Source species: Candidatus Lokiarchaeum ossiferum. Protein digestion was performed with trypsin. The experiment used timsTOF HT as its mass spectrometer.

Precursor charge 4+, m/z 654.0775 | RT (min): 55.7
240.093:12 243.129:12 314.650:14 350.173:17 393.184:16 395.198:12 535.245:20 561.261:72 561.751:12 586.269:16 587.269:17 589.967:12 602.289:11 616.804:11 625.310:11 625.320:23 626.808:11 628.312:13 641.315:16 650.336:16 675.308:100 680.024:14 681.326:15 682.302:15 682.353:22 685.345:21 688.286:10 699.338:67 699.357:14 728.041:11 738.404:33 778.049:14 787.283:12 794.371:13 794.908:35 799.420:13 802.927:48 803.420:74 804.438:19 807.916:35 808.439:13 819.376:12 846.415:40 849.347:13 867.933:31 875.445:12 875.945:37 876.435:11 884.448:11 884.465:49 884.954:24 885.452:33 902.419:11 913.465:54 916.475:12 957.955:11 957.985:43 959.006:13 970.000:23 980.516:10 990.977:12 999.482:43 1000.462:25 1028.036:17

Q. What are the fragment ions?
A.
561.26,y(4)
675.31,y(5)
902.42,y(7)
999.48,y(8)
625.32,y(10)²⁺
738.40,y(12)²⁺
802.93,y(13)²⁺
884.45,y(14)²⁺
589.97,y(14)³⁺
957.99,y(15)²⁺
628.31,b(5)
314.65,b(5)²⁺
699.34,b(6)
350.17,b(6)²⁺
846.42,b(7)
807.92,b(13)²⁺
913.47,b(15)²⁺
970.00,b(16)²⁺
728.04,b(18)³⁺
616.80,y(10)-NH3²⁺
875.45,y(14)-H2O²⁺
875.95,y(14)-NH3²⁺
681.33,b(6)-H2O
682.30,b(6)-NH3
799.42,b(13)-NH3²⁺

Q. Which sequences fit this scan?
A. KEQQNAFYEILHLPNLNEEQR
Match probability: 0.99

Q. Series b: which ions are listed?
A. b5, b6, b7, b13, b15, b16 and b18.

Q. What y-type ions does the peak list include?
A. y4, y5, y7, y8, y10, y12, y13, y14 and y15.

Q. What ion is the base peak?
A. The annotation at m/z 675.308 is y(5), which stands for the last 5 residues (NEEQR), charge 1+.

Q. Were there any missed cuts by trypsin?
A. Yes, 1; the enzyme did not cut after K1.